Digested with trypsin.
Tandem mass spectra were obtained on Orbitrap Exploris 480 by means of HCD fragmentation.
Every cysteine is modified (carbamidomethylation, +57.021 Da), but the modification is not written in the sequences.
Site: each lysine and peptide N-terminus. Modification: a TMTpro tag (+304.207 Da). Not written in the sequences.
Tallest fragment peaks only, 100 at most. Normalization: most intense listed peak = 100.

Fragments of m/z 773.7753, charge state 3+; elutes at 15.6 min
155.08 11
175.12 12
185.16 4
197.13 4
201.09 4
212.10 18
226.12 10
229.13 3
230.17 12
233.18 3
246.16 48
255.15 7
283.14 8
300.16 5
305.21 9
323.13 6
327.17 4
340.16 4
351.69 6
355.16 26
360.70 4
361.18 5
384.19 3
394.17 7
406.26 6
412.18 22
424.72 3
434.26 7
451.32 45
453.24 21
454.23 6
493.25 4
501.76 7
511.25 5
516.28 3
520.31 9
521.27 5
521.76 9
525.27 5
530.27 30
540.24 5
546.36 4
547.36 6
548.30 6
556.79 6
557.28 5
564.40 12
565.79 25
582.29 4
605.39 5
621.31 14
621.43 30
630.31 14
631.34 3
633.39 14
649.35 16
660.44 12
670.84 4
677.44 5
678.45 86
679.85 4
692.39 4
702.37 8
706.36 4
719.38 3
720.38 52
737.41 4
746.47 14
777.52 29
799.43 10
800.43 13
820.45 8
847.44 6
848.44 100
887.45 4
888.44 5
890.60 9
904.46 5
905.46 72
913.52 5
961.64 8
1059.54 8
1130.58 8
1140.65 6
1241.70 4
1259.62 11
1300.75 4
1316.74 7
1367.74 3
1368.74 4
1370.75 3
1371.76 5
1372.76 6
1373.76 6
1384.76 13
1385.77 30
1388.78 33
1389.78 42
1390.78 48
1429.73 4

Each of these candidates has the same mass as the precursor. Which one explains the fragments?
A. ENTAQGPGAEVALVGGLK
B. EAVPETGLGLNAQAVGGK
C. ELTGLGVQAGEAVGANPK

Which one? A, ENTAQGPGAEVALVGGLK. Per candidate, the matched b and y ions number 17 for A, 3 for B and 2 for C.

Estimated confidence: 0.99
Fragment matches: 155.08 int GP | 201.09 int AE | 212.10 int GPG | 226.12 int PGA | 283.14 int QGP | 300.16 int AEV | 305.21 tag ion | 340.16 int QGPG | 355.16 int PGAE | 406.26 a1 | 434.26 b1 | 451.32 y1 | 454.23 int PGAEV | 520.31 a2 | 525.27 int PGAEVA | 548.30 b2 | 564.40 y2 | 621.43 y3 | 631.34 b3-H2O | 649.35 b3 | 678.45 y4 | 692.39 a4 | 702.37 b4-H2O | 720.38 b4 | 777.52 y5 | 820.45 a5 | 848.44 b5 | 887.45 b6-H2O | 888.44 b6-NH3 | 890.60 y6 | 905.46 b6 | 961.64 y7 | 1059.54 b8 | 1130.58 b9 | 1259.62 b10 | 1429.73 b12